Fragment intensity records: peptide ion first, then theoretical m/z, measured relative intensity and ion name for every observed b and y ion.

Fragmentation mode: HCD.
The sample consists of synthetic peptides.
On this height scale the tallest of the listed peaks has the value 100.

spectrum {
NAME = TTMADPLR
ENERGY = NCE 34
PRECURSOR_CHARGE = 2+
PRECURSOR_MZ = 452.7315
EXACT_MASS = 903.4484
mass	RA %	label
175.12	100	y1
288.20	18	y2
385.26	14	y3
}

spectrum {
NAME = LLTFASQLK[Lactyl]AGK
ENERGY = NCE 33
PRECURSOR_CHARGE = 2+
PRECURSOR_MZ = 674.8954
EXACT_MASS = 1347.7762
mass	RA %	label
147.11	33	y1
204.13	17	y2
227.18	61	b2
275.17	35	y3
328.22	20	b3
475.29	39	y4
475.29	39	b4
511.29	7	y9++
588.37	26	y5
716.43	11	y6
803.46	80	y7
874.50	100	y8
874.50	100	b8
1021.57	53	y9
1122.62	82	y10
}

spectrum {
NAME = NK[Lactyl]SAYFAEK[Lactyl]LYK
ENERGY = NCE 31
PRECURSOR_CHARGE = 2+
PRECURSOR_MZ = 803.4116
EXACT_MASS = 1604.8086
mass	RA %	label
147.11	16	y1
310.18	13	y2
315.17	100	b2
392.19	1	b6++
402.20	17	b3
423.26	8	y3
427.71	1	b7++
473.24	6	b4
592.29	1	b9++
602.82	1	y9++
623.38	12	y4
636.30	4	b5
730.36	1	b11++
746.39	1	y11++
752.42	8	y5
783.37	5	b6
823.46	20	y6
854.40	1	b7
970.52	20	y7
1133.59	28	y8
1204.62	15	y9
1291.66	36	y10
1296.65	1	b10
}

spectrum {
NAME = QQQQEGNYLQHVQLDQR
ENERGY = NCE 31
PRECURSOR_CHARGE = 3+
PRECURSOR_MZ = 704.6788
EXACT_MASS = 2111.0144
mass	RA %	label
175.12	26	y1
257.12	29	b2
266.15	1	y4++
303.18	100	y2
379.71	1	y6++
385.18	9	b3
418.20	7	y3
448.24	16	y7++
512.27	4	y8++
513.24	9	b4
531.29	12	y4
568.81	7	y9++
642.28	2	b5
650.34	7	y10++
659.35	23	y5
707.37	12	y11++
735.88	32	y12++
758.42	23	y6
800.40	21	y13++
813.35	6	b7
847.92	4	b14++
864.43	8	y14++
895.47	25	y7
905.43	1	b15++
928.46	4	y15++
1023.53	13	y8
1136.62	6	y9
1299.68	2	y10
1413.72	1	y11
1470.74	1	y12
}

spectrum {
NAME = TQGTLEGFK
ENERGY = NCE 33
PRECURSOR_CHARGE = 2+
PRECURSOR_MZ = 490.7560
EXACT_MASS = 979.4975
mass	RA %	label
147.11	39	y1
230.11	32	b2
287.14	3	b3
294.18	14	y2
351.20	45	y3
480.25	25	y4
593.33	17	y5
694.38	11	y6
751.40	100	y7
879.46	4	y8
}

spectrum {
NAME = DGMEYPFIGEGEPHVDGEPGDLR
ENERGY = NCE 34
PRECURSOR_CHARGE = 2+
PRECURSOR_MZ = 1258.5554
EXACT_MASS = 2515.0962
mass	RA %	label
175.12	23	y1
288.20	100	y2
304.10	27	b3
433.14	34	b4
557.30	64	y5
743.37	77	y7
858.40	38	y8
957.46	9	y9
960.96	17	y18++
1191.58	56	y11
1320.62	7	y12
1377.64	17	y13
1563.70	24	y15
1676.79	9	y16
}

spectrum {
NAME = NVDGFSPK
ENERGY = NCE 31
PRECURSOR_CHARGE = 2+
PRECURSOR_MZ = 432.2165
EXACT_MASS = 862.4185
mass	RA %	label
147.11	19	y1
214.12	21	b2
244.17	47	y2
329.15	4	b3
331.20	20	y3
478.27	5	y4
535.29	27	y5
650.31	100	y6
717.32	1	b7
749.38	8	y7
}

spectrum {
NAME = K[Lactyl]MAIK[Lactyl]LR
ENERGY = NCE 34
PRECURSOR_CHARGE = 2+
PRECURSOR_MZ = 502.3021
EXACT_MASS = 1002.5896
mass	RA %	label
175.12	23	y1
288.20	8	y2
332.16	10	b2
403.20	17	b3
488.32	17	y3
516.29	1	b4
601.40	18	y4
672.44	100	y5
803.48	52	y6
}

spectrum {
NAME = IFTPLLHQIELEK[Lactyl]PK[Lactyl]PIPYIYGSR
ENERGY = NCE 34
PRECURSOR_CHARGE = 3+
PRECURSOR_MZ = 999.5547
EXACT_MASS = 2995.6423
mass	RA %	label
175.12	13	y1
261.16	13	b2
428.22	3	y7++
482.24	5	y4
681.87	5	y11++
781.93	6	y12++
822.49	7	b7
855.44	43	y7
950.55	8	b8
967.52	6	y15++
1063.63	11	b9
1065.57	100	y9
1192.67	10	b10
1305.76	6	b11
1362.74	64	y11
1368.75	20	y22++
1434.80	19	b12
1562.86	3	y12
1634.92	10	b13
}

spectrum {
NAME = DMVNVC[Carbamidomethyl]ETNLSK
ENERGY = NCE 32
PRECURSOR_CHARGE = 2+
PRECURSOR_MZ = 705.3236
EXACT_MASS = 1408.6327
mass	RA %	label
147.11	22	y1
234.14	22	y2
247.07	100	b2
346.14	16	b3
346.18	1	y6++
347.23	5	y3
426.20	5	y7++
460.19	34	b4
461.27	6	y4
475.73	3	y8++
532.76	1	y9++
559.25	32	b5
562.32	21	y5
582.29	1	y10++
691.36	16	y6
851.39	53	y7
949.38	1	b8
950.46	25	y8
1064.50	47	y9
1163.57	13	y10
}

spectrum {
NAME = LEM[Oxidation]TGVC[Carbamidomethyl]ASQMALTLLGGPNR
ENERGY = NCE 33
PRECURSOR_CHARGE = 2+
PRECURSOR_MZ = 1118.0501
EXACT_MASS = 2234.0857
mass	RA %	label
175.12	75	y1
386.21	22	y3
390.17	32	b3
500.26	99	y5
613.34	66	y6
827.47	100	y8
940.56	68	y9
1011.59	77	y10
1142.64	68	y11
1270.69	61	y12
1357.73	96	y13
1428.76	64	y14
1744.88	29	y17
}

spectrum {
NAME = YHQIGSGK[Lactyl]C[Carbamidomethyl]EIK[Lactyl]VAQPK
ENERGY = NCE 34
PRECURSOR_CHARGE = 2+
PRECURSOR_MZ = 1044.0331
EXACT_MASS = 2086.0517
mass	RA %	label
147.11	10	y1
244.17	42	y2
301.13	100	b2
429.19	61	b3
443.26	16	y4
542.27	7	b4
542.33	7	y5
599.29	7	b5
686.33	5	b6
742.45	9	y6
855.53	4	y7
943.46	8	b8
}